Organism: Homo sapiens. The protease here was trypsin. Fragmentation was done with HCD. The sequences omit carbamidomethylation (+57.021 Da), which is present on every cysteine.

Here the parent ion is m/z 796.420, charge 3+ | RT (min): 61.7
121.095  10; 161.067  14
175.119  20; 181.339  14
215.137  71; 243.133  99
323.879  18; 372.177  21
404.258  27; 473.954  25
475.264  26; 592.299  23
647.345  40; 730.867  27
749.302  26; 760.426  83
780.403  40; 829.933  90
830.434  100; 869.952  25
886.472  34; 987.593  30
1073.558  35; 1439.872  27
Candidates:
1. LEEMLIVVDENDKVIGADTKR [confident, 99%]
Explained intensity: 74%
Backbone bonds with an ion: 11 of 20
Protein: Isopentenyl-diphosphate delta-isomerase 2 (IDI2, Q9BXS1)
Residues: 17-37
Protein's organism: Homo sapiens
Assignments:
121.095  10 (unassigned); 161.067  14 (unassigned)
175.119  20 (y1+); 181.339  14 (unassigned)
215.137  71 (a2+); 243.133  99 (b2+)
323.879  18 (unassigned); 372.177  21 (b3+)
404.258  27 (y3+); 473.954  25 (unassigned)
475.264  26 (unassigned); 592.299  23 (unassigned)
647.345  40 (y6+); 730.867  27 (y13++)
749.302  26 (unassigned); 760.426  83 (y7+)
780.403  40 (y14++); 829.933  90 (y15++)
830.434  100 (y15++ isotope); 869.952  25 (unassigned)
886.472  34 (y16++); 987.593  30 (y9+)
1073.558  35 (unassigned); 1439.872  27 (unassigned)